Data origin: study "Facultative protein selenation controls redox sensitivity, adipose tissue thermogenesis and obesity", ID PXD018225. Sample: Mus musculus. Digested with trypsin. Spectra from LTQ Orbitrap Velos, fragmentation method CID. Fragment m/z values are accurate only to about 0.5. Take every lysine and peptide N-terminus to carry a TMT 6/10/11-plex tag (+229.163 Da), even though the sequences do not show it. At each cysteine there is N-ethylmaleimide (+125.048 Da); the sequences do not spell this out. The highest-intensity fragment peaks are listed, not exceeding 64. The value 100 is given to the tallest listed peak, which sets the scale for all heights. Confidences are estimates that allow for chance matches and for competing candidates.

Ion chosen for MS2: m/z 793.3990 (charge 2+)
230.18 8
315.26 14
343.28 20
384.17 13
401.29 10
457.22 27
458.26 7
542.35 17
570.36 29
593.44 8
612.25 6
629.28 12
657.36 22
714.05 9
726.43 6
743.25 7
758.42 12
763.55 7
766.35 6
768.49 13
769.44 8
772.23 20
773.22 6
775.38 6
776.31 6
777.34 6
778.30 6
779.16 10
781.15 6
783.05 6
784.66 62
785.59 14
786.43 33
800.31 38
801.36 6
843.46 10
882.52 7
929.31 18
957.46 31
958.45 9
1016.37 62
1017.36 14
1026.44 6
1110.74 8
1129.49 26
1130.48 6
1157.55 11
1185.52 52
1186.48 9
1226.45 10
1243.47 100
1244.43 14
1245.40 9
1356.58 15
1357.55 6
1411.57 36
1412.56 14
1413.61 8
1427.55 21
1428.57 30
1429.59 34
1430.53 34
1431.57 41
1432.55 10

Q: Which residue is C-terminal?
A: Residue: arginine (R).

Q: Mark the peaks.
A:
ion	m/z
y3 +PER	401.29
y4 +C	629.28
y5 +N	743.25
y6 +G	800.31
y7 +E	929.31
y8 +S	1016.37
y9 +I	1129.49
y10 +N	1243.47
b1 +I	343.28
b2 +N	457.22
b3 +I	570.36
b4 +S	657.36
b5 +E	786.43
b6 +G	843.46
b7 +N	957.46
b8 +C	1185.52
b10 +PE	1411.57
y3-NH3	384.17
y4-NH3	612.25
y10-NH3	1226.45
b5-H2O	768.49
a1	315.26
a3	542.35
a5	758.42
a8	1157.55
precursor-H2O 2+	784.66
b2 isotope	458.26
b5-H2O isotope	769.44
y6 isotope	801.36
b7 isotope	958.45
y8 isotope	1017.36
y9 isotope	1130.48
b8 isotope	1186.48
y10 isotope	1244.43
b10 isotope	1412.56

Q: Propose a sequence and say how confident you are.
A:
#1 INISEGNCPER (99%)